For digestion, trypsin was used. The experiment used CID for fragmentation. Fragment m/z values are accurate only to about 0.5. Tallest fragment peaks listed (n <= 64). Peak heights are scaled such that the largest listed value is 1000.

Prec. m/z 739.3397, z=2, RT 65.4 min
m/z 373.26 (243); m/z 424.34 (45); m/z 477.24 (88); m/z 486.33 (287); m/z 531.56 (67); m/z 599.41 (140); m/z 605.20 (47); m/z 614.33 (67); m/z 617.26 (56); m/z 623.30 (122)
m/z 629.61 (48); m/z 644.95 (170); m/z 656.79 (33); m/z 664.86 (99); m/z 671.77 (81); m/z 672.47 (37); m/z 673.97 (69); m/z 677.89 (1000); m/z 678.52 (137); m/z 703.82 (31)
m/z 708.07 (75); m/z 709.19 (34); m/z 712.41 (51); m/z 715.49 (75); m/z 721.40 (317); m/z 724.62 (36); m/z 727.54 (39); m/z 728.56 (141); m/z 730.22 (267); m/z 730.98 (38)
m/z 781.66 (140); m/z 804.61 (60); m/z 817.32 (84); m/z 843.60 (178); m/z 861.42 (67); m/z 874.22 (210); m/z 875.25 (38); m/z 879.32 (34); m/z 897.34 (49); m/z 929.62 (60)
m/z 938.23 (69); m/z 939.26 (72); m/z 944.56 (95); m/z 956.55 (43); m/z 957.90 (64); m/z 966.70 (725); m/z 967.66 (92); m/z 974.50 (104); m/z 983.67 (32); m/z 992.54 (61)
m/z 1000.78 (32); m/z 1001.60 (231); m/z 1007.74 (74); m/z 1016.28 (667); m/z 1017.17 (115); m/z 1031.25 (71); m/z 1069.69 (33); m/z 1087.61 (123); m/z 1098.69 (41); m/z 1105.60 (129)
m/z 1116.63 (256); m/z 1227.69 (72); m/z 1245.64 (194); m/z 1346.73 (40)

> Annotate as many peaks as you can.
- y3, 373.26
- y4, 486.33
- y5, 599.41
- y6, 728.56
- y7, 843.60
- y8, 944.56
- y9, 1001.60
- y10, 1116.63
- y11, 1245.64
- y11^2, 623.30
- y12, 1346.73
- y12^2, 673.97
- b4, 477.24
- b8, 879.32
- b9, 992.54
- b10, 1105.60
- y9-H2O, 983.67
- y10-H2O, 1098.69
- y11-H2O, 1227.69
- y12-H2O^2, 664.86
- b6-H2O, 617.26
- b8-H2O, 861.42
- b9-H2O, 974.50
- b10-H2O, 1087.61
- precursor-H2O^2, 730.22

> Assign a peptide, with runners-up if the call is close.
MTEDGTDEIISTR(+10) [very high]